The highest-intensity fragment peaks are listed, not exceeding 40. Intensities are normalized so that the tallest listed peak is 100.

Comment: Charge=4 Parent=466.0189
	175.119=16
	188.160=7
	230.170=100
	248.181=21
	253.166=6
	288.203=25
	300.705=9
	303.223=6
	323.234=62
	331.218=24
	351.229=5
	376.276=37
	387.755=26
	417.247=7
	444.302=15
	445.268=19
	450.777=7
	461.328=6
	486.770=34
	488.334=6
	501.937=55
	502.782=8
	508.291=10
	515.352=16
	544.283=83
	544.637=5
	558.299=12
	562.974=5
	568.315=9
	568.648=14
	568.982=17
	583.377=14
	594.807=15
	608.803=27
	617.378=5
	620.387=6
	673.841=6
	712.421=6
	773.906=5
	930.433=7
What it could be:
1. (+229.16)-TLREQDDELRK(+229.16) [0.99]
Modified residues: a TMT 6/10/11-plex tag on the N-terminus and a TMT 6/10/11-plex tag on K11; Chemical formula: C73[13C]8H139N21[15N]2O26; Intensity explained: 65%; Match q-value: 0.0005; Precursor neutral mass: 1860.046 Da
Ions assigned: [(230.17, "tag ion"), (300.71, "b3 2+"), (303.22, "a1"), (323.23, "y3 2+"), (331.22, "b1"), (376.28, "y1"), (387.76, "y4 2+"), (444.30, "b2"), (445.27, "y5 2+"), (486.77, "b6 2+"), (502.78, "y6 2+"), (515.35, "y2-NH3"), (544.28, "b7 2+"), (558.30, "y7-NH3 2+"), (583.38, "b3-NH3"), (608.80, "b8 2+"), (712.42, "b4-NH3")]

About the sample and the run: Sample from Homo sapiens. Sample details: material: lung tissue; clinical group: never-smoker lung adenocarcinoma without EGFR or ALK alteration; extract: tryptic peptides, high-pH reversed-phase fraction, global proteome; fraction: 6. Digestion: trypsin. The peptide ions were fragmented by HCD; the mass spectrometer was Q Exactive.